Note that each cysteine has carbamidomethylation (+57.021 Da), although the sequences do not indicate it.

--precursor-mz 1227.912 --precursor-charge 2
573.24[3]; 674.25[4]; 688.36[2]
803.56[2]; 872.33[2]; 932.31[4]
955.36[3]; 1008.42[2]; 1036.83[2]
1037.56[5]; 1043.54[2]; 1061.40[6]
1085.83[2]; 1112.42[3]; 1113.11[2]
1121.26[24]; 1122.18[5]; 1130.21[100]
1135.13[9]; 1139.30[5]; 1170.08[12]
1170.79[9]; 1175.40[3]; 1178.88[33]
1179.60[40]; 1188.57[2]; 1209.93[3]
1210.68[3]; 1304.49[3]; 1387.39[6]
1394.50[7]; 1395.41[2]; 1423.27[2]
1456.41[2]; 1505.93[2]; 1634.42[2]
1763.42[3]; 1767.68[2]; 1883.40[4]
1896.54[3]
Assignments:
573.24  y5
688.36  y6 +D
1394.50  y11
1896.54  y15
1135.13  y18 2+ +KDE
674.25  b6
932.31  b8 +EE
1061.40  b9 +E
1175.40  b10 +N
1304.49  b11 +E
872.33  y8-H3PO4
1763.42  y14-H2O
1085.83  y18-H3PO4 2+
1387.39  b12-H3PO4
1178.88  p-H3PO4 2+
1395.41  y11 13C
Proposed peptide: ADKDEDEEENET(ph)S(ph)DDEAEPK (99%)
Mods: phosphorylation on T12 and phosphorylation on S13 | Calculated mass: 2453.8156 Da | Share of listed intensity explained: 28% | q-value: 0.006 | Observed mass: 2453.809 Da

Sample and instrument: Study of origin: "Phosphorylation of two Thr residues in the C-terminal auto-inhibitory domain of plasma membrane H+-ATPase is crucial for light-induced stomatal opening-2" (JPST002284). Sample organism: Arabidopsis thaliana. Phosphoproteome analysis of Arabidopsis guard cell protoplasts from wild type and phot1-5 phot2-1 mutant, kept under red light with or without a blue light pulse. The aim is to find which H+-ATPase sites are phosphorylated in response to blue light in a phototropin-dependent way. Sample conditions: material: guard cell protoplasts; extract: phosphopeptide enrichment (HAMMOC titania). The protease used was trypsin. What were the spectra measured on? LTQ Orbitrap. The fragment scans are low resolution (about ±0.5 m/z).